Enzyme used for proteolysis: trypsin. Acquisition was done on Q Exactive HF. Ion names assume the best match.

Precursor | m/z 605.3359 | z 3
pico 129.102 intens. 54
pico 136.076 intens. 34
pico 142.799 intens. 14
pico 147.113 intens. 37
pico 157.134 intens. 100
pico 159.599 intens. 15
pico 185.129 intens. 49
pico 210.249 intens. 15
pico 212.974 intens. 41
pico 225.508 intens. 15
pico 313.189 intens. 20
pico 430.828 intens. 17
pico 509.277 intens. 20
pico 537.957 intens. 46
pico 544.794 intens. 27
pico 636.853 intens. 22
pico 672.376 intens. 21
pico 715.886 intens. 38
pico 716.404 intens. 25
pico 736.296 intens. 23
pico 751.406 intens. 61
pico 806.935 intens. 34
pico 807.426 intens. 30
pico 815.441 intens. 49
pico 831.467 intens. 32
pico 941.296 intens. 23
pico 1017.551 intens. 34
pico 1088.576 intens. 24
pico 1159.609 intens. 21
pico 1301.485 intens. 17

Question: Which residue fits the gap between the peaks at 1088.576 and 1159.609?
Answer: The match is alanine (A): gap 71.033, residue mass 71.037.

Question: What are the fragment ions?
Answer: y1 147.113, y8 831.467, y9 1017.551, y9^2 509.277, y10 1088.576, y10^2 544.794, y11 1159.609, y12^2 636.853, y13^2 672.376, y14^2 715.886, y15^2 751.406, y16^2 815.441, b2 185.129, b3 313.189, y1-18 129.102, y16-17^2 806.935, a2 157.134

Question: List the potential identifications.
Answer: {"ALQASALAAWGGKAENKK": "99%"}

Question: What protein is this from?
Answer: Fructose-bisphosphate aldolase B (ALDOB, Q3T0S5), residues 305 to 322.

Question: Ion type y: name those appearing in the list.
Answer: y1, y8, y9, y10, y11, y12, y13, y14, y15 and y16.